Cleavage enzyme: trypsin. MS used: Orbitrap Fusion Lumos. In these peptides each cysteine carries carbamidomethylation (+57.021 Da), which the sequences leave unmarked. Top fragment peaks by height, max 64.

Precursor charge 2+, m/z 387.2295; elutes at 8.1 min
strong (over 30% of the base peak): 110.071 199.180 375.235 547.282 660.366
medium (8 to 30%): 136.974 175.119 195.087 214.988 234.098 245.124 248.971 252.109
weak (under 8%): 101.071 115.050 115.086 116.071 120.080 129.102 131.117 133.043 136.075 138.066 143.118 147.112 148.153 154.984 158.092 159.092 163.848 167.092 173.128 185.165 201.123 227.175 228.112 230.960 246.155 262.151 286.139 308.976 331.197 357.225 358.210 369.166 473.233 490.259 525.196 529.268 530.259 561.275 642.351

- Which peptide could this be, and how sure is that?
  LLGDLSR
Certainty: near certain, 99%

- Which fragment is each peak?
  175.119,y1
262.151,y2
375.235,y3
490.259,y4
547.282,y5
660.366,y6
227.175,b2
158.092,y1-17
245.124,y2-17
357.225,y3-18
358.210,y3-17
473.233,y4-17
529.268,y5-18
530.259,y5-17
642.351,y6-18
199.180,a2
173.128,internal LS-28
201.123,internal LS
286.139,internal LGD

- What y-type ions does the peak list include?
  y1, y2, y3, y4, y5 and y6.

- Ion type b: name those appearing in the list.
  b2.

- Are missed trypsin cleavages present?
  No missed sites.

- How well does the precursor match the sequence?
  Taking 387.2294 as the calculated m/z, the error equals +0.2 ppm.